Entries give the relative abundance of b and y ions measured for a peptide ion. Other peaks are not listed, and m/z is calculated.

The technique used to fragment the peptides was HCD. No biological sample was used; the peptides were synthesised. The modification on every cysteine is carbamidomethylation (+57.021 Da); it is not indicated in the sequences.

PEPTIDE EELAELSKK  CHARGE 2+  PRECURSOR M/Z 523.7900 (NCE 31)
147.113 13 y1
259.092 47 b2
275.208 12 y2
338.205 8 y6++
362.240 29 y3
372.177 8 b3
394.747 28 y7++
443.214 2 b4
459.269 5 y8++
475.324 40 y4
572.256 2 b5
604.366 56 y5
675.404 100 y6
788.488 65 y7
900.467 4 b8
917.530 5 y8

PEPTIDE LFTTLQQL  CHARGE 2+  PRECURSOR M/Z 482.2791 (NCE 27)
132.102 16 y1
261.160 53 b2
362.207 8 b3
602.351 23 y5
703.398 100 y6
704.398 24 b6
832.456 11 b7
850.467 15 y7

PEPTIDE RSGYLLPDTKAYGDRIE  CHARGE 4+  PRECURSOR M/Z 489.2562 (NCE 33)
148.060 9 y1
261.145 2 y2
301.162 2 b3
376.682 1 y6++
417.246 7 y3
422.210 27 y11+++
464.225 39 b4
476.248 6 y8++
513.260 6 b14+++
526.772 21 y9++
577.309 100 b5
584.286 13 y10++
589.294 19 y5
632.812 60 y11++
689.354 3 y12++
690.393 14 b6
752.357 23 y6
823.394 34 y7
951.489 5 y8
1052.537 5 y9
1167.564 2 y10

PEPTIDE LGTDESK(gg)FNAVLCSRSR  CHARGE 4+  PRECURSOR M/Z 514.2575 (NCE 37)
171.113 18 b2
175.119 17 y1
253.146 3 y4++
262.151 12 y2
272.160 4 b3
333.161 10 y5++
389.703 25 y6++
439.237 29 y7++
474.756 52 y8++
505.284 5 y4
513.600 2 y12+++
516.230 3 b5
531.777 68 y9++
605.311 100 y10++
665.315 9 y5
695.354 3 b12++
726.380 16 y11++
769.896 37 y12++
778.399 8 y6
834.418 15 y13++
877.467 3 y7
891.931 13 y14++

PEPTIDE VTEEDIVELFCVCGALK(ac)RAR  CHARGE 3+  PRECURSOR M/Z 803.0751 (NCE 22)
201.123 29 b2
459.209 8 b4
487.272 2 y8++
574.235 6 b5
616.821 7 y10++
687.320 15 b6
690.355 25 y11++
746.897 20 y12++
786.388 8 b7
811.419 53 y13++
860.953 88 y14++
917.495 26 y15++
975.008 50 y16++
1039.530 58 y17++
1104.051 100 y18++
1154.575 36 y19++